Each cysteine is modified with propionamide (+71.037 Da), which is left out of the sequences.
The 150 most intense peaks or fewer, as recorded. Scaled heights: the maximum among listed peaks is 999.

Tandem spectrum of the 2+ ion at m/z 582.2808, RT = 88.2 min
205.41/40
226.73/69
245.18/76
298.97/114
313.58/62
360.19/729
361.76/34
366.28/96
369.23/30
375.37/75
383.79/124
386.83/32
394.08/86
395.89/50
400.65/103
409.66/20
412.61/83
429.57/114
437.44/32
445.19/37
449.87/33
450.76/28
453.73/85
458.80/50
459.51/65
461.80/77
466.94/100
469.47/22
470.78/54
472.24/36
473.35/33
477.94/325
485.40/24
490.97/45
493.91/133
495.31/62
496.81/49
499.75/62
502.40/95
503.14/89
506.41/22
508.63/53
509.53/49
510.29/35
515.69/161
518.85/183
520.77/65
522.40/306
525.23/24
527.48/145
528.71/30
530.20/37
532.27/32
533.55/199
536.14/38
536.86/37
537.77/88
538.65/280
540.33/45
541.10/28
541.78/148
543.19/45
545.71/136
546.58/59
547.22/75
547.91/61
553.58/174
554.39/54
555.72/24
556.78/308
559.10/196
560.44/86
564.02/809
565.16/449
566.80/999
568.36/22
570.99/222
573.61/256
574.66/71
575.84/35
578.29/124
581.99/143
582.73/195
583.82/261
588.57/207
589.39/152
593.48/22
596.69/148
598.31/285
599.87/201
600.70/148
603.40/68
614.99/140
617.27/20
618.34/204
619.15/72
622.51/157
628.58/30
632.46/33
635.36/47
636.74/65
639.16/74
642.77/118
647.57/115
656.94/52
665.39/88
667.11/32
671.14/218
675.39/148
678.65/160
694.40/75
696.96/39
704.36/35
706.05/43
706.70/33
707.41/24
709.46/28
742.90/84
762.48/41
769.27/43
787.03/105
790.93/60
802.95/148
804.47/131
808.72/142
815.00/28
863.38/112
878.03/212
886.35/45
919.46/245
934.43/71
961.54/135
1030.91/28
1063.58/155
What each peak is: y5 564.02, y3 360.19, b9 919.46, y8 878.03, b7-H2O 639.16
Shortlist:
1. TAISNIGFDPE | 95%
Modifications: none | Calculated mass: 1162.5506 Da | Explained intensity: 13% | Cleavages seen: 4 of 10 | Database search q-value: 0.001 | Organism: Desulfovibrio falkowii | Order not shown by the fragments: T1-I3, S4-I6, G7-F8, P10-E11

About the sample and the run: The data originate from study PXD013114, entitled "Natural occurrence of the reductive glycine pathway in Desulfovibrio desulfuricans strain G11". The biological source of the sample is Desulfovibrio falkowii. Digestion of the proteins employed trypsin. Instrument used: LTQ Orbitrap. Fragmentation used: CID. Fragment m/z values are accurate only to about 0.5.